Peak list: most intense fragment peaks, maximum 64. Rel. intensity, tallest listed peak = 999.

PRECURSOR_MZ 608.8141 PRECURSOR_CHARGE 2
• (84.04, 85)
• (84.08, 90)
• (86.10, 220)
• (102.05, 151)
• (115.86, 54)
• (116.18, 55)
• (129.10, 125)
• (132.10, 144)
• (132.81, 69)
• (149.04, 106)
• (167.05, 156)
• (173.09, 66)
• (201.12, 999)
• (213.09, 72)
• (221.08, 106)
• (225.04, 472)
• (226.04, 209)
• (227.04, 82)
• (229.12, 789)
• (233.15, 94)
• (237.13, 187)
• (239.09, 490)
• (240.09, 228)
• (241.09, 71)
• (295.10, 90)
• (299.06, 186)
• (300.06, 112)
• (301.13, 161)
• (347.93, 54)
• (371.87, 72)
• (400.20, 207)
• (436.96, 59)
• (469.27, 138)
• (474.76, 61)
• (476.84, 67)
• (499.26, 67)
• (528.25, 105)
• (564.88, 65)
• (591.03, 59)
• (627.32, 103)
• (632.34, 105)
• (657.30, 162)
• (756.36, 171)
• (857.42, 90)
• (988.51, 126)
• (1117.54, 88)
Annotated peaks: 132.10 y1 +L; 233.15 y2 +T; 469.27 y4 +HV; 632.34 y5 +Y; 988.51 y9; 1117.54 y10 +E; 229.12 b2 +VE; 201.12 a2; 400.20 internal-VYH; 499.26 internal-VYHV; 84.04 imm. E-H2O; 86.10 imm. L/I; 102.05 imm. E
Ranked matches:
- VEEGAVYHVTL	firm
Modifications: none
Calculated monoisotopic mass: 1215.6136 Da
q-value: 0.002
Protein: Ral guanine nucleotide dissociation stimulator-like 1 (RGL1, Q9NZL6)
Species: Homo sapiens
Neutral mass: 1215.614 Da
Stretches of unproven order: E3-V6, H8-V9

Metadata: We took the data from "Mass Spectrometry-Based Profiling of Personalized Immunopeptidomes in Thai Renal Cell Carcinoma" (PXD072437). The sample is from Homo sapiens. Recorded for this sample: material: kidney tumour tissue; clinical group: renal cell carcinoma; extract: HLA class I immunopeptides (W6/32 immunoprecipitation); fraction: 3. The analysis was done without digesting the sample with a protease. Data acquired on Q Exactive HF.